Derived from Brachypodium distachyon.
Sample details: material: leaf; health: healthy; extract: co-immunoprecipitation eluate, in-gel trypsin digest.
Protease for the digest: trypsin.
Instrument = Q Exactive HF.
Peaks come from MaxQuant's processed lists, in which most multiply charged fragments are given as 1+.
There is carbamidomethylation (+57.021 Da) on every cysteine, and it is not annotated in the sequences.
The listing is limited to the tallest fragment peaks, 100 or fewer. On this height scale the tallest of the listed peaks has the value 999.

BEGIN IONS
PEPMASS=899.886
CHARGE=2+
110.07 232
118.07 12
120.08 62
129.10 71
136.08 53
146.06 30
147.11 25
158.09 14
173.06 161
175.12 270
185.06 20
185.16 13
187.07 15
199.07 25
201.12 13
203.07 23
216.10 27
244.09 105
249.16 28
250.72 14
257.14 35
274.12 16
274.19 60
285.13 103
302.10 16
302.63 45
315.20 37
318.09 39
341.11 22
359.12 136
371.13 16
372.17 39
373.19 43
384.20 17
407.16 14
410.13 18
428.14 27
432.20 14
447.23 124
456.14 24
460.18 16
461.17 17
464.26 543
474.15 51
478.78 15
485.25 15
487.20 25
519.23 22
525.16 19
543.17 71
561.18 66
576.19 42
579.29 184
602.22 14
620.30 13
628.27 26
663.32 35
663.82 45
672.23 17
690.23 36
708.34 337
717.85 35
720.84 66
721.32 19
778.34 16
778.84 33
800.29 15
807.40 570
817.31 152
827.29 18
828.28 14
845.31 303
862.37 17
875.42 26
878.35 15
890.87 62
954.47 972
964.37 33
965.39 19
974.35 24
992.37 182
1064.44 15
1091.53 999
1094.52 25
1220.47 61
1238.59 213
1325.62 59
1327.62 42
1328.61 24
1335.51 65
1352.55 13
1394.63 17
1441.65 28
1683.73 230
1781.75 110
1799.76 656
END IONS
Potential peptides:
1. DGADDSFHFVEDW(+3.99)VR | 0.90
Formula: C79H107N21O28 | Monoisotopic mass: 1797.7594 Da | Intensity explained: 79% | From protein: Carbonic anhydrase (LOC100834303, A0A0Q3GCH7) | Stretches of unproven order: none
Interpreted peaks: imm. H = 110.07, imm. F = 120.08, y1-NH3 = 158.09, b2 = 173.06, y1 = 175.12, internal DS-H2O = 185.06, internal AD = 187.07, internal DS = 203.07, a3 = 216.10, b3 = 244.09, internal FH-CO = 257.14, y2 = 274.19, internal FH = 285.13, internal ADD = 302.10, internal DDS = 318.09, b4-H2O = 341.11, b4 = 359.12, internal SFH = 372.17, internal HFV = 384.20, internal FHF = 432.20, y3-NH3 = 447.23, b5-H2O = 456.14, y3 = 464.26, b5 = 474.15, internal DSFH = 487.20, internal SFHF = 519.23, b6-H2O = 543.17, b6 = 561.18, y4 = 579.29, y10++ = 663.32, b7-H2O = 690.23, y5 = 708.34, y11++ = 720.84, y12++ = 778.34, y6 = 807.40, a8 = 817.31, b8-H2O = 827.29, b8 = 845.31, p-H2O++ = 890.87, y7 = 954.47, a9 = 964.37, b9 = 992.37, y8 = 1091.53, b11 = 1220.47, y9 = 1238.59, y10 = 1325.62, b12 = 1335.51, y14 = 1683.73